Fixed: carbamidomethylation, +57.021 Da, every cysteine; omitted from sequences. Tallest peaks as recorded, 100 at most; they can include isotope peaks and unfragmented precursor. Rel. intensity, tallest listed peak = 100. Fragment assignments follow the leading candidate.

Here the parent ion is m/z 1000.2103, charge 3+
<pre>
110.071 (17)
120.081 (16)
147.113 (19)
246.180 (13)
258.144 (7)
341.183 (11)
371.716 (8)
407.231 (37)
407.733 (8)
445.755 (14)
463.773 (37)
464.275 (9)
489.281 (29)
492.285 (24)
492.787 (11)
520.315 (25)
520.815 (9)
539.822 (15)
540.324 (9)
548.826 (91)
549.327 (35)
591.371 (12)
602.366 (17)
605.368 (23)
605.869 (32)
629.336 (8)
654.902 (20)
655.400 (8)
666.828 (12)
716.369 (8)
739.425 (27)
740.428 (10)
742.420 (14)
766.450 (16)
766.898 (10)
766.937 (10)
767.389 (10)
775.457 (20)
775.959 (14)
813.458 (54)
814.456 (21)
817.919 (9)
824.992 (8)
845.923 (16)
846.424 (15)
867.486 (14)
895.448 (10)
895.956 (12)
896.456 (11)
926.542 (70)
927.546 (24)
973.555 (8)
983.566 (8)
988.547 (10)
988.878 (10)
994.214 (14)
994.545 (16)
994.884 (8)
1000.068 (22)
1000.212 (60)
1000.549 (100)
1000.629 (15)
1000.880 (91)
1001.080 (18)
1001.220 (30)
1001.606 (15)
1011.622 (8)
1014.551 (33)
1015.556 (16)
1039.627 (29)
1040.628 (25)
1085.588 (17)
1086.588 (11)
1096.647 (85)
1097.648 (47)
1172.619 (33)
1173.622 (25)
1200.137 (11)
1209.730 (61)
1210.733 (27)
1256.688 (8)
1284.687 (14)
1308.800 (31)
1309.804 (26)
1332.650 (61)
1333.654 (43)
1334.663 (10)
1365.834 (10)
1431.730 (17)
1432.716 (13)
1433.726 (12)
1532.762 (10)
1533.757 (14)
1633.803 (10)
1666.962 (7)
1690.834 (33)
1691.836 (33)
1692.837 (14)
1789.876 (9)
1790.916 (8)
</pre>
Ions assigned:
mz,ion
110.071,imm. H
120.081,imm. F
147.113,y1
246.180,y2
258.144,internal-LGS
371.716,b8^2
407.231,b9^2
407.733,b9^2 isotope
463.773,b10^2
464.275,b10^2 isotope
489.281,y4
520.315,b11^2
520.815,b11^2 isotope
539.822,b12-18^2
540.324,b12-18^2 isotope
548.826,b12^2
549.327,b12^2 isotope
602.366,y5
605.368,b13^2
605.869,b13^2 isotope
629.336,b7
654.902,b14^2
655.400,b14^2 isotope
666.828,y11^2
716.369,y12^2
739.425,y6
740.428,y6 isotope
742.420,b8
775.457,b17-18^2
775.959,b17-18^2 isotope
813.458,b9
814.456,b9 isotope
824.992,b18-18^2
845.923,y15^2
846.424,y15^2 isotope
867.486,y7
895.448,y16^2
895.956,y16^2 isotope
896.456,y16^2 2nd isotope
926.542,b10
927.546,b10 isotope
994.214,precursor-18^3
994.545,precursor-18^3 isotope
994.884,precursor-18^3 2nd isotope
1000.212,precursor^3
1000.549,precursor^3 isotope
1000.880,precursor^3 2nd isotope
1001.220,precursor^3 3rd isotope
1014.551,y8
1015.556,y8 isotope
1039.627,b11
1040.628,b11 isotope
1085.588,y9
1086.588,y9 isotope
1096.647,b12
1097.648,b12 isotope
1172.619,y10
1173.622,y10 isotope
1209.730,b13
1210.733,b13 isotope
1308.800,b14
1309.804,b14 isotope
1332.650,y11
1333.654,y11 isotope
1334.663,y11 2nd isotope
1431.730,y12
1532.762,y13
1533.757,y13 isotope
1633.803,y14
1690.834,y15
1691.836,y15 isotope
1692.837,y15 2nd isotope
Candidate: SRGALGSIALLGLVGTTVCSAFQHLGWVK - 99%
Bonds covered: 21 of 28; Observed mass: 2997.609 Da

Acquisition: The sample was prepared from Homo sapiens. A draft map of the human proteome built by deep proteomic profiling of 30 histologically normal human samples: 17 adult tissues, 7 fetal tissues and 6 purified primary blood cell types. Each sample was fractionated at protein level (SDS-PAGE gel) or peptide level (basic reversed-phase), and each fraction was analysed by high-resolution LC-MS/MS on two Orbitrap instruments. Experimental condition: clinical group: histologically normal; time: adult; material: kidney; extract: SDS-PAGE gel protein fractionation; method: gel fractionation, LTQ Orbitrap Velos; fraction: 03. Enzymatic digestion was performed using trypsin. Frag. method: HCD.